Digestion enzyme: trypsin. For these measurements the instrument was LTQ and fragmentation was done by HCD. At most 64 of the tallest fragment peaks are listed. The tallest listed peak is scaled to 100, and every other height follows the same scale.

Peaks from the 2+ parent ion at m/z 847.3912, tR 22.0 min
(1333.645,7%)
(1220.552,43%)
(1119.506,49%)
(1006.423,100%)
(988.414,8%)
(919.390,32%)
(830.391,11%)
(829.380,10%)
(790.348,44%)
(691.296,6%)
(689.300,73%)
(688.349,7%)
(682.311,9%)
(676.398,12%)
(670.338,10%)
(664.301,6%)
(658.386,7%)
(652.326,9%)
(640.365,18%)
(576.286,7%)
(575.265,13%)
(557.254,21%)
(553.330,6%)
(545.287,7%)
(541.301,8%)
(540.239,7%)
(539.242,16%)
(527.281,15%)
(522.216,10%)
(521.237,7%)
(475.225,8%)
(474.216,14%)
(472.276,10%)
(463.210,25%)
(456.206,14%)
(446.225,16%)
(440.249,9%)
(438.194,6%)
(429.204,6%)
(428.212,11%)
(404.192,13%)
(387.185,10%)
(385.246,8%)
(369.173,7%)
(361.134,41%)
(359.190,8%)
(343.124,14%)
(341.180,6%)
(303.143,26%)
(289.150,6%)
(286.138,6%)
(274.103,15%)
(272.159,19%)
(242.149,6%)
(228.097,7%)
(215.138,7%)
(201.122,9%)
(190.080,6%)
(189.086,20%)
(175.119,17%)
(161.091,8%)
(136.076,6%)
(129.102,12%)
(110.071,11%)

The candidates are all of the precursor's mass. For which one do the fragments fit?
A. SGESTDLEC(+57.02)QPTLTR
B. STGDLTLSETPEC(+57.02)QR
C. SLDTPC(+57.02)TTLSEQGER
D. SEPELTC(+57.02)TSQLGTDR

STGDLTLSETPEC(+57.02)QR, labeled B. Totals of matched b and y ions: 4 for A, 14 for B, 2 for C and 1 for D.

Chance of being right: 0.99
Fragment assignments: 161.091 [a2]; 175.119 [y1]; 189.086 [b2]; 201.122 [int LS]; 215.138 [int LT]; 228.097 [b3-H2O]; 274.103 [int TGD]; 286.138 [int GDL]; 343.124 [b4-H2O]; 361.134 [b4]; 387.185 [int TGDL]; 446.225 [a5]; 456.206 [b5-H2O]; 463.210 [y3]; 474.216 [b5]; 557.254 [b6-H2O]; 575.265 [b6]; 670.338 [b7-H2O]; 688.349 [b7]; 689.300 [y5]; 790.348 [y6]; 919.390 [y7]; 988.414 [y8-H2O]; 1006.423 [y8]; 1119.506 [y9]; 1220.552 [y10]; 1333.645 [y11]